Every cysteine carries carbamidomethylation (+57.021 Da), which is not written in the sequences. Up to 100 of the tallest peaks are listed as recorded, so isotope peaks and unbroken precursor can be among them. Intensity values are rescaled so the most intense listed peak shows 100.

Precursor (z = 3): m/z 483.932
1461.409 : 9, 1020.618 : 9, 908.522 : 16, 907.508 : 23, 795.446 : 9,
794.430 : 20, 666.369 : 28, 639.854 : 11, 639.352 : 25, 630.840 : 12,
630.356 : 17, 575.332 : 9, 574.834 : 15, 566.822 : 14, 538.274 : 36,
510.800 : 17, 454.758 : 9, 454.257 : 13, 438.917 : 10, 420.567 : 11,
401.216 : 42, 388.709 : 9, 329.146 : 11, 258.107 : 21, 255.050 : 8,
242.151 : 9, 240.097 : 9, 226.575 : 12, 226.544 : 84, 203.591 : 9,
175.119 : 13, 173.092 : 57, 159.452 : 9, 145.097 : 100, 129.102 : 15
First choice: TAEQILQKHPER
Conf.: very high
Molecular formula: C62H104N20O20
Theoretical neutral mass: 1448.7736 Da
Bonds covered: 9 of 11
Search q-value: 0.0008
Source protein: Large ribosomal subunit protein uL13 (rplM, A0A7V4NFN8)
Measured neutral mass: 1448.774 Da
Order not fixed by the main ion series: T1-A2, P10-E11
Peak identities: 175.12 y1 +R, 401.22 y3 +PE, 538.27 y4 +H, 666.37 y5 +K, 794.43 y6 +Q, 907.51 y7 +L, 454.26 y7++, 510.80 y8++ +I, 574.83 y9++ +Q, 639.35 y10++ +E, 173.09 b2 +TA, 388.71 y6-H2O++, 630.36 y10-H2O++, 630.84 y10-NH3++, 145.10 a2, 240.10 internal EQ-H2O, 242.15 internal QI, 258.11 internal EQ, 329.15 internal AEQ, 454.76 y7++ isotope, 575.33 y9++ isotope, 639.85 y10++ isotope

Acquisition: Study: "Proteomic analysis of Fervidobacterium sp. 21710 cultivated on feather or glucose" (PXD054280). The study asks which enzymes the thermophilic anaerobic bacterium Fervidobacterium sp. 21710 uses to degrade chicken feather keratin. Cells were grown with feather or glucose as sole carbon source, and both the cellular proteome and the exoproteome were analysed by label-free shotgun proteomics and compared between feather and glucose cultures. Proteins extracted by bead-beating, short SDS-PAGE migration, single band excised, cysteines alkylated, trypsin digestion; peptides analysed on Orbitrap Exploris 480 in data-dependent mode; spectral counting. Experimental condition: organism: Fervidobacterium sp; strain: DSM 21710; genome: CP126500. Enzyme used for proteolysis: trypsin. These spectra were measured on Orbitrap Exploris 480.